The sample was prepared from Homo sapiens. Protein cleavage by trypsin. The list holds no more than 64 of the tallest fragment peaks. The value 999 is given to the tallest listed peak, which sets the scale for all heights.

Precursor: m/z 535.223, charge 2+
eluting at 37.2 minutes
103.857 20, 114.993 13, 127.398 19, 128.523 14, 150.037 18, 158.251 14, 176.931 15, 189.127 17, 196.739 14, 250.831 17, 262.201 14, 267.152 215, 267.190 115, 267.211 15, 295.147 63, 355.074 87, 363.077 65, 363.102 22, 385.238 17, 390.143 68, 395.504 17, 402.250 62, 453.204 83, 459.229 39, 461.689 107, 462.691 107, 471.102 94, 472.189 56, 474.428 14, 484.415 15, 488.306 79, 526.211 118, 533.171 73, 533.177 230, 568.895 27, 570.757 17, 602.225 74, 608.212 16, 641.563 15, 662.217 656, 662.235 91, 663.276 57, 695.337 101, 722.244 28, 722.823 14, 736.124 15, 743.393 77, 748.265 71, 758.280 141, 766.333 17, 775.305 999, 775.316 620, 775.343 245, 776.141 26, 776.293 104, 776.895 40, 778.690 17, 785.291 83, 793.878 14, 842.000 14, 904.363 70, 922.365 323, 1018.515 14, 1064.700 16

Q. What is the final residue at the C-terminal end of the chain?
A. That is arginine (R).

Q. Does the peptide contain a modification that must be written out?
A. Yes, record phosphorylation on Y5.

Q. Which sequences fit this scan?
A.
#1 FFLEY(+79.97)DR [98%]

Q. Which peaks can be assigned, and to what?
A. a2 (267.152), b2 (295.147), y6^2+ (461.689), precursor-H2O^2+ (526.211), y3 (533.177), y4 (662.217), y5-NH3 (758.280), y5 (775.305), y6-H2O (904.363), y6 (922.365)

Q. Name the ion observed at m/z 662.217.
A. You are looking at y4 at m/z 662.217, which corresponds to the last 4 residues (EYDR), charge 1+.